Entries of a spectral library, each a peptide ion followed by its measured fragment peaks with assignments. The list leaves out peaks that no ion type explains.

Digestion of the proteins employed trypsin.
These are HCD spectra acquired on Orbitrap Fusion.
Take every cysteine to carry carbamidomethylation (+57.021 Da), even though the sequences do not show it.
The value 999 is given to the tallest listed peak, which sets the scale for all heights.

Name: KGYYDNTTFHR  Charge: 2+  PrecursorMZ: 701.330
136.075 999 = Y immonium / 158.092 108 = y1-NH3 / 169.097 142 = b2-NH3 / 175.119 830 = y1 / 186.123 236 = b2 /
312.177 170 = y2 / 349.188 163 = b3 / 459.250 173 = y3 / 560.292 168 = y4 / 637.282 91 = y10 2+ /
661.342 88 = y5 / 775.385 264 = y6 / 890.407 240 = y7 / 1053.472 256 = y8 / 1216.540 110 = y9 /
1273.557 272 = y10
Conf.: 0.99

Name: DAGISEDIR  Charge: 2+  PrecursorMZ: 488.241
102.055 61 = E immonium / 158.092 58 = y1-NH3 / 159.076 521 = a2 / 169.061 43 = b2-H2O / 175.119 262 = y1 /
187.071 306 = b2 / 240.134 54 = GIS-H2O internal / 242.150 38 = AGI internal / 244.093 499 = b3 / 258.145 56 = GIS internal /
288.203 718 = y2 / 329.182 101 = a4 / 332.109 38 = SED internal / 357.177 42 = b4 / 403.230 65 = y3 /
532.273 91 = y4 / 619.304 999 = y5 / 732.389 143 = y6 / 789.409 495 = y7
Conf.: 0.99

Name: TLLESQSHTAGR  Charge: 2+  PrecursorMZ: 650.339
175.119 45 = y1 / 187.144 999 = a2 / 197.128 12 = b2-H2O / 199.180 35 = LL-CO internal / 215.139 714 = b2 /
216.098 22 = SQ internal / 227.175 27 = LL internal / 232.140 83 = y2 / 243.134 136 = LE internal / 303.178 118 = y3 /
310.213 27 = b3-H2O / 312.155 19 = LES-H2O internal / 314.662 13 = y6 2+ / 328.223 155 = b3 / 330.166 34 = LES internal /
356.218 14 = LLE internal / 369.686 11 = y7-H2O 2+ / 370.180 10 = y7-NH3 2+ / 378.691 11 = y7 2+ / 386.215 12 = y4-H2O /
404.225 158 = y4 / 413.202 39 = y8-H2O 2+ / 422.207 121 = y8 2+ / 429.271 17 = a4 / 439.256 13 = b4-H2O /
457.266 48 = b4 / 477.723 61 = y9-H2O 2+ / 486.728 96 = y9 2+ / 523.274 11 = y5-H2O / 534.265 50 = y10-H2O 2+ /
541.284 156 = y5 / 543.271 260 = y10 2+ / 590.807 12 = y11-H2O 2+ / 599.812 56 = y11 2+ / 610.306 21 = y6-H2O /
628.316 297 = y6 / 641.331 41 = prec-H2O 2+ / 738.364 18 = y7-H2O / 739.350 35 = y7-NH3 / 756.375 160 = y7 /
759.385 22 = b7 / 825.396 39 = y8-H2O / 826.386 45 = y8-NH3 / 843.407 573 = y8 / 868.452 11 = a8 /
878.436 12 = b8-H2O / 896.445 13 = b8 / 954.439 77 = y9-H2O / 972.448 579 = y9 / 997.496 13 = b9 /
1067.522 39 = y10-H2O / 1068.516 44 = y10-H2O 13C / 1085.532 512 = y10
Conf.: 0.99

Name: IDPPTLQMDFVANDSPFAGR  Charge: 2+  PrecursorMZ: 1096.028
175.118 477 = y1 / 201.123 355 = a2 / 229.117 196 = b2 / 232.140 339 = y2 / 278.150 133 = PPT-H2O internal /
296.160 479 = PPT internal / 303.177 192 = y3 / 409.243 182 = PPTL internal / 423.222 167 = b4 / 537.302 254 = PPTLQ internal /
547.297 372 = y5 / 634.330 999 = y6 / 637.354 206 = b6 / 668.341 140 = PPTLQM internal / 765.413 150 = b7 /
934.437 566 = y9 / 981.969 567 = y18 2+ / 1033.511 214 = y10 / 1180.581 437 = y11 / 1295.592 248 = y12 /
1426.646 235 = y13 / 1554.700 197 = y14 / 1555.707 336 = y14 13C / 1557.715 189 = b14 / 1558.706 231 = b14 13C /
1865.881 204 = y17
Conf.: 0.99

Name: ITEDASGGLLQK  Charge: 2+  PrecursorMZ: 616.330
129.102 363 = y1-H2O / 130.086 293 = y1-NH3 / 147.112 501 = y1 / 187.144 999 = a2 / 197.128 465 = b2-H2O /
215.139 717 = b2 / 228.134 235 = GGL internal / 258.144 305 = y2-NH3 / 275.171 239 = y2 / 326.171 162 = b3-H2O /
341.218 184 = GGLL internal / 346.124 174 = TED internal / 388.255 217 = y3 / 417.161 103 = TEDA internal / 501.340 100 = y4 /
558.360 116 = y5 / 702.414 714 = y7 / 773.451 497 = y8 / 888.477 610 = y9 / 999.510 174 = y10-H2O /
1017.519 805 = y10 / 1118.566 467 = y11
Conf.: 0.99